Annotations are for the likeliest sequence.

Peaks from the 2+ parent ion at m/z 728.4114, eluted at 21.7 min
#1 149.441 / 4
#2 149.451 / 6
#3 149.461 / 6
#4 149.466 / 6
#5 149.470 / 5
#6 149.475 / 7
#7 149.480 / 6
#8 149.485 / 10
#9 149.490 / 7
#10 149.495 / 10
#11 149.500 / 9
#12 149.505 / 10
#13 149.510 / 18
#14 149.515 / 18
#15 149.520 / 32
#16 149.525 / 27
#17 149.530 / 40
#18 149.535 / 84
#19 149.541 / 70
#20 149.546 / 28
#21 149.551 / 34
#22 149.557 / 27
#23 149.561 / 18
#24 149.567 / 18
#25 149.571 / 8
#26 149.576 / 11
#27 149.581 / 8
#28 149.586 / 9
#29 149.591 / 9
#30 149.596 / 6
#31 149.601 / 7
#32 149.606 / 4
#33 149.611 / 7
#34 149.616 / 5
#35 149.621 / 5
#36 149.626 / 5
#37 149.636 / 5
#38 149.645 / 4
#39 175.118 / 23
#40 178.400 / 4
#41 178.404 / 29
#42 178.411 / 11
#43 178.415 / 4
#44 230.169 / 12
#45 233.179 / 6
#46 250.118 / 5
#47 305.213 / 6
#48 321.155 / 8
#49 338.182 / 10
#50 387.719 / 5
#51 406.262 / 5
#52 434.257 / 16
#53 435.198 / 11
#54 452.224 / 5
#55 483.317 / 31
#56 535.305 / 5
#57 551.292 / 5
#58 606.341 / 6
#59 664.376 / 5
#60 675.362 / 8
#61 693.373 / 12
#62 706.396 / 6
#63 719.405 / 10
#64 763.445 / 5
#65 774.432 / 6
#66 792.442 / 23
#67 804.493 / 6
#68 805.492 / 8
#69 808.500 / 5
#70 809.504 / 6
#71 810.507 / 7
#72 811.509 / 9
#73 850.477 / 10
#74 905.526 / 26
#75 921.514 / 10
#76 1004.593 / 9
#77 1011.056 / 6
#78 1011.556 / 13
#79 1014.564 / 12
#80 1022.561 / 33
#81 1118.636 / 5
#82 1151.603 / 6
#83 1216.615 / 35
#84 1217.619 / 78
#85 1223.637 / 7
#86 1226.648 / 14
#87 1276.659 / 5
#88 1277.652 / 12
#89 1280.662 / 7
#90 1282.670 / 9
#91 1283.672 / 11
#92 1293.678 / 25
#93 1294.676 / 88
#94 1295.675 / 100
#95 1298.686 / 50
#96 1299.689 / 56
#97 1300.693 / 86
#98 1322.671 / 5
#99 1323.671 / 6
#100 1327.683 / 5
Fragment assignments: 1022.561 is y9; 905.526 is b6; 175.118 is y1; 792.442 is b5; 434.257 is b1; 693.373 is b4; 435.198 is y3-NH3; 719.405 is precursor-H2O 2+; 921.514 is y8; 850.477 is y7; 338.182 is y2; 1004.593 is b7; 675.362 is b4-H2O; 321.155 is y2-NH3; 606.341 is b3; 305.213 is intact tag; 774.432 is b5-H2O; 763.445 is y6; 535.305 is b2; 452.224 is y3; 664.376 is y5; 1118.636 is b8; 551.292 is y4; 406.262 is a1
Proposed sequence: [TMTpro]-ETASVLVNYR
Probability: 0.99
Modified residues: a TMTpro tag on the N-terminus; Elemental formula: C58[13C]7H107N15[15N]2O20; Calculated monoisotopic mass: 1454.8054 Da; Explained intensity: 16%; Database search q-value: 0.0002; Protein match: Intersectin-2 (ITSN2, Q9NZM3); Protein positions: 754-763; Residues whose order the peaks leave open: none

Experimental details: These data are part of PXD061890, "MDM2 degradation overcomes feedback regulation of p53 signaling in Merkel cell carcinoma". This one is from Homo sapiens. The protease here was trypsin. Precursors were fragmented using HCD; instrument: Orbitrap Fusion Lumos.